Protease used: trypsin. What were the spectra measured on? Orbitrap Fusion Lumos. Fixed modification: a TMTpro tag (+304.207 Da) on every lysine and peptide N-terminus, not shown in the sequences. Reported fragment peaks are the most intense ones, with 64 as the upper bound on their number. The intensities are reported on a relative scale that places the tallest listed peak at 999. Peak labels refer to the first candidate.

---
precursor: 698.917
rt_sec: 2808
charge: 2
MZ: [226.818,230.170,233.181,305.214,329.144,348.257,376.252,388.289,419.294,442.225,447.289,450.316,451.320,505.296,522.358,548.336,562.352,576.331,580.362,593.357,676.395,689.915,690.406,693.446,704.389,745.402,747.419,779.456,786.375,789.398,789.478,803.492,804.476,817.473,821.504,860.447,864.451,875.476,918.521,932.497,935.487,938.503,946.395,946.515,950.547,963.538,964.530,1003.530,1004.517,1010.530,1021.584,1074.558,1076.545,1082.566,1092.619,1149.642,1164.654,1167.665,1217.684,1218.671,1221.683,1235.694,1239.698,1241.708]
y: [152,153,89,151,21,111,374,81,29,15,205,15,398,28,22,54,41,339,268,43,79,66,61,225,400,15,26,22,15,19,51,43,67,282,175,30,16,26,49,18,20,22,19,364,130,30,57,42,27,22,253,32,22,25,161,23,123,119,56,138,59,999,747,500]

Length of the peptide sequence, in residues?
It contains 7 residues.

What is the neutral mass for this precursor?
1395.819 Da; that is (m/z − 1.00728) times 2.

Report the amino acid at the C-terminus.
It is lysine (K).

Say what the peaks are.
704.389 -> b4 | 451.320 -> y1 | 376.252 -> b1 | 946.515 -> b6 | 576.331 -> b3 | 817.473 -> b5 | 580.362 -> y2 | 1021.584 -> y6 | 693.446 -> y3 | 447.289 -> b2 | 821.504 -> y4 | 305.214 -> cleaved tag | 950.547 -> y5 | 348.257 -> a1 | 676.395 -> a4 | 804.476 -> y4-NH3 | 689.915 -> precursor-H2O++ | 690.406 -> precursor-NH3++ | 548.336 -> a3 | 789.478 -> a5 | 918.521 -> a6 | 803.492 -> y4-H2O | 562.352 -> y2-H2O | 419.294 -> a2 | 329.144 -> int(AEQ)

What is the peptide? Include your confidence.
AAEQLEK
Confidence: 99%